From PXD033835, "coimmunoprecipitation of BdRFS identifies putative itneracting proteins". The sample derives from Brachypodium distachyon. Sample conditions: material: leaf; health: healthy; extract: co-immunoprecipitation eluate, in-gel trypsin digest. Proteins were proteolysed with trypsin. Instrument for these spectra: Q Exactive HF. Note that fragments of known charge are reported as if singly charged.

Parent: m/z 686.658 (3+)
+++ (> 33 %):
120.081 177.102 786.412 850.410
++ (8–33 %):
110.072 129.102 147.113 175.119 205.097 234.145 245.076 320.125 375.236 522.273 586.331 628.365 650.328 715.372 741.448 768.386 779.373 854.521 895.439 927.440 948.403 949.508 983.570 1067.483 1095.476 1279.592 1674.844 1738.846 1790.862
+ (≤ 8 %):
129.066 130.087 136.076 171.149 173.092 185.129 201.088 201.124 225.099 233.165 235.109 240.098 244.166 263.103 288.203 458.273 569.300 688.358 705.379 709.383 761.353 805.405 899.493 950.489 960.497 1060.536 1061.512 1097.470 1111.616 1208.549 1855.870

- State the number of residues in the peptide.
  The peptide has 17 residues.

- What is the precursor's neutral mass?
  Result 2056.952 Da; calc: (m/z − 1.00728) × 3.

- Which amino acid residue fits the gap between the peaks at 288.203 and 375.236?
  A difference of 87.033 is observed; it matches serine (S), residue mass 87.032.

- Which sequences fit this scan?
  GFDEEVRDFLAEQM[Oxidation]SLR [0.99]

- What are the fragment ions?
  y1+ (175.119), y2+ (288.203), y3+ (375.236), y4+ (522.273), y5+ (650.328), y6+ (779.373), y7+ (850.410), y13++ (805.405), y14+ (1738.846), y15++ (927.440), b2+ (205.097), b3+ (320.125), b8+ (948.403), b9+ (1095.476), b11+ (1279.592), y4-CH4SO+ (458.273), y5-CH4SO+ (586.331), y6-CH4SO+ (715.372), y7-CH4SO+ (786.412), y8-CH4SO+ (899.493), y14-CH4SO+ (1674.844), y15-CH4SO++ (895.439), a2+ (177.102), a9+ (1067.483), internal AE-CO (173.092), internal LA (185.129), internal AE (201.088), internal SL (201.124), internal FD-CO (235.109), internal DE (245.076), internal FD (263.103), immonium F (120.081)